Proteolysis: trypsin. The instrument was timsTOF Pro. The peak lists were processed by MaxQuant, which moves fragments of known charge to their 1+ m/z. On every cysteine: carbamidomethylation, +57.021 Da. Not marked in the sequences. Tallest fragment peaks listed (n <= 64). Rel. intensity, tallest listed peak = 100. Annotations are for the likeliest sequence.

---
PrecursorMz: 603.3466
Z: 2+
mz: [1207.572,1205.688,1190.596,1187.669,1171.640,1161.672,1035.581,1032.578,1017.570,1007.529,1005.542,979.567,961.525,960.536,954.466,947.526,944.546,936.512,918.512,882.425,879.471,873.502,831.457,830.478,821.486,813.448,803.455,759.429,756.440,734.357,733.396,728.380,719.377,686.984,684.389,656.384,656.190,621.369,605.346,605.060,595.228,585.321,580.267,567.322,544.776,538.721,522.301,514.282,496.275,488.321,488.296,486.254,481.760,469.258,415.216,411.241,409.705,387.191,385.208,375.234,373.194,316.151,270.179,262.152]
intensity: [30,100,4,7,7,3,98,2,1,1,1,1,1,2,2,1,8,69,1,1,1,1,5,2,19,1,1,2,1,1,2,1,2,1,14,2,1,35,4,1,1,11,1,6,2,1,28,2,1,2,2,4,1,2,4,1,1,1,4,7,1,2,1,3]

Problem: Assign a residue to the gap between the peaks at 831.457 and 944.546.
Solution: The match is leucine or isoleucine (L/I): gap 113.089, residue mass 113.084.

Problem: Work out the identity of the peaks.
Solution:
ion	m/z
y2	262.152
b3	270.179
DK(lac) internal	316.151
y3	375.234
b4	385.208
VDK(lac) internal	415.216
VVDK(lac) internal	514.282
y4	522.301
b5	585.321
y5	621.369
b6	684.389
b7-H2O	813.448
y6	821.486
b7	831.457
y7	936.512
b8	944.546
y8-H2O	1017.570
y8	1035.581
precursor	1205.688

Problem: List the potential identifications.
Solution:
1) AVVDK(lac)VFLSR: 90%

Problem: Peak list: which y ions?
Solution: y2, y3, y4, y5, y6, y7 and y8.

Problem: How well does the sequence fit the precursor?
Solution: From the calculated m/z, 603.3481, an error of -2.4 ppm follows.